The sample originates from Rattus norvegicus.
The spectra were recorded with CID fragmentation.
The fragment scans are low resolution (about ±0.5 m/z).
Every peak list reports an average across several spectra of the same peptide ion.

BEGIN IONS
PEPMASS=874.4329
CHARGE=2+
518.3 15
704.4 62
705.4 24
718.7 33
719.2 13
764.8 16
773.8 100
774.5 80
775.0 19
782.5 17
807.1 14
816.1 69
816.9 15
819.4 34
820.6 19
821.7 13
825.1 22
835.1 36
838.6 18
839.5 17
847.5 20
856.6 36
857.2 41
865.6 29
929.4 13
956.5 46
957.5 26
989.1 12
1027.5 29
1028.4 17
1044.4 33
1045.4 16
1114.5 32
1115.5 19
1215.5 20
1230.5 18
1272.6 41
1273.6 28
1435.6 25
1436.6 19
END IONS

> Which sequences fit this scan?
  AIQYGTSAHDWMLRV (very high)

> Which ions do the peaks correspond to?
518.3 y(4), 704.4 y(5), 819.4 y(6), 956.5 y(7), 1027.5 y(8), 1114.5 y(9), 1215.5 y(10), 1272.6 y(11), 1435.6 y(12), 718.7 y(12)^2+, 782.5 y(13)^2+, 929.4 b(9), 1044.4 b(10), 1230.5 b(11), 816.1 b(14)^2+, 865.6 precursor-H2O^2+, 705.4 y(5) iso1, 820.6 y(6) iso1, 957.5 y(7) iso1, 1028.4 y(8) iso1, 1045.4 b(10) iso1, 1115.5 y(9) iso1, 1273.6 y(11) iso1, 1436.6 y(12) iso1

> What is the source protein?
Branched-chain-amino-acid aminotransferase, mitochondrial (Bcat2, O35854), residues 379 to 393.

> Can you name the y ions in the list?
y4, y5, y6, y7, y8, y9, y10, y11, y12 and y13.

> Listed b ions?
b9, b10, b11 and b14.

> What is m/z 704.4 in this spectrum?
Assignment for m/z 704.4: y(5), i.e. the last 5 residues (WMLRV), charge 1+.